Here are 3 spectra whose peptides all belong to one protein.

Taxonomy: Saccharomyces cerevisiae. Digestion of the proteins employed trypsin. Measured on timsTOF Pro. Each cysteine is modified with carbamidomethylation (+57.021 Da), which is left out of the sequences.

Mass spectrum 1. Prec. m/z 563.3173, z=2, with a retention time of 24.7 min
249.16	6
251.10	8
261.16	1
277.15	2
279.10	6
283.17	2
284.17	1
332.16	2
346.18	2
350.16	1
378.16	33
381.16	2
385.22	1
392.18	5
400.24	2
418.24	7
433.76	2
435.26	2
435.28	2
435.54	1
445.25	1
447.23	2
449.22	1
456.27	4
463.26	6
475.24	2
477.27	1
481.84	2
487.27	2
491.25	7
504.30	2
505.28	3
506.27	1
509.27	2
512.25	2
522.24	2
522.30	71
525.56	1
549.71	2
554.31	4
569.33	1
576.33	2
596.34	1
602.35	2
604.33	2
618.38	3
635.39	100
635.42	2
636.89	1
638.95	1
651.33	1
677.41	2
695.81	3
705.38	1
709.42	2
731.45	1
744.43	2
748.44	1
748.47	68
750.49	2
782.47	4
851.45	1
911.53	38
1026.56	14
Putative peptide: VDYLLSFLR, probability 99%
Peak assignments: 522.30: y4 | 635.39: y5 | 748.47: y6 | 911.53: y7 | 456.27: y7++ | 1026.56: y8 | 378.16: b3 | 491.25: b4 | 604.33: b5 | 418.24: y3-NH3 | 504.30: y4-H2O | 505.28: y4-NH3 | 463.26: a4 | 576.33: a5 | 554.31: precursor-H2O++ | 261.16: internal FL | 277.15: internal YL | 392.18: internal DYL | 477.27: internal YLLS

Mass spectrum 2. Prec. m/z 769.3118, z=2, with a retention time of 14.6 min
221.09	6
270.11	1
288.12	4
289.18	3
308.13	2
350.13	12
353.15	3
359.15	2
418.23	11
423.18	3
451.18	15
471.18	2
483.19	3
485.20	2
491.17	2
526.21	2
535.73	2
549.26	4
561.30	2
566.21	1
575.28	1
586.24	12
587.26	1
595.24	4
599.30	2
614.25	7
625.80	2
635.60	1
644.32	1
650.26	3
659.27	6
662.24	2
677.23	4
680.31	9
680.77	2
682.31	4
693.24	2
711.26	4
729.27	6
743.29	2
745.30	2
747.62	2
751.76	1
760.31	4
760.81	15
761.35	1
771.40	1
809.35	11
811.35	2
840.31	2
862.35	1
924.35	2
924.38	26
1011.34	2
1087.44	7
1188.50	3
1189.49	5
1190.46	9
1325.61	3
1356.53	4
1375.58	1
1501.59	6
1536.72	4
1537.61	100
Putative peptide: YGETYDEMMEAAK, probability 99%
Peak assignments: 289.18: y3 | 418.23: y4 | 549.26: y5 | 680.31: y6 | 809.35: y7 | 924.38: y8 | 1087.44: y9 | 1188.50: y10 | 659.27: y11++ | 221.09: b2 | 350.13: b3 | 451.18: b4 | 614.25: b5 | 729.27: b6 | 586.24: y10-NH3++ | 650.26: y11-H2O++ | 1356.53: y12-H2O | 711.26: b6-H2O | 840.31: b7-H2O | 760.31: precursor-H2O++ | 760.81: precursor-NH3++ | 1537.61: precursor | 270.11: internal GET-H2O | 288.12: internal GET

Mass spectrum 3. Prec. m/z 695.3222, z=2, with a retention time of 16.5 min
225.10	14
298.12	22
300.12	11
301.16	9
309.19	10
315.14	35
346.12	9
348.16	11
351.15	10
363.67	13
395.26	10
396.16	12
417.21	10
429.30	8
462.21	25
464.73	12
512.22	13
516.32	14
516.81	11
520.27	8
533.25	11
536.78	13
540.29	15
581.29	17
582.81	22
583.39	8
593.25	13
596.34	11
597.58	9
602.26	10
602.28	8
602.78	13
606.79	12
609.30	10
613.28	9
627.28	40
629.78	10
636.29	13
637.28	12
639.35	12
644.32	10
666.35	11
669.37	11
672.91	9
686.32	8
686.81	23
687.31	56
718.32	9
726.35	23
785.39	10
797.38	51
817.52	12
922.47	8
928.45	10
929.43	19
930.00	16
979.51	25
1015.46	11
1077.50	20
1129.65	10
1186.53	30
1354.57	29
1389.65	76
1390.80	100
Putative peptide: WQFMAVDEAHR, probability 99%
Peak assignments: 627.28: y5 | 726.35: y6 | 363.67: y6++ | 797.38: y7 | 602.28: y10++ | 315.14: b2 | 462.21: b3 | 593.25: b4 | 1186.53: y10-NH3 | 298.12: b2-NH3 | 686.32: precursor-H2O++ | 686.81: precursor-NH3++

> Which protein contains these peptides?
Chromo domain-containing protein 1 (CHD1, P32657).

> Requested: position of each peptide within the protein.
WQFMAVDEAHR (507-517), YGETYDEMMEAAK (1049-1061), VDYLLSFLR (1257-1265).

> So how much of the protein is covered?
33 out of 1468 residues (2%).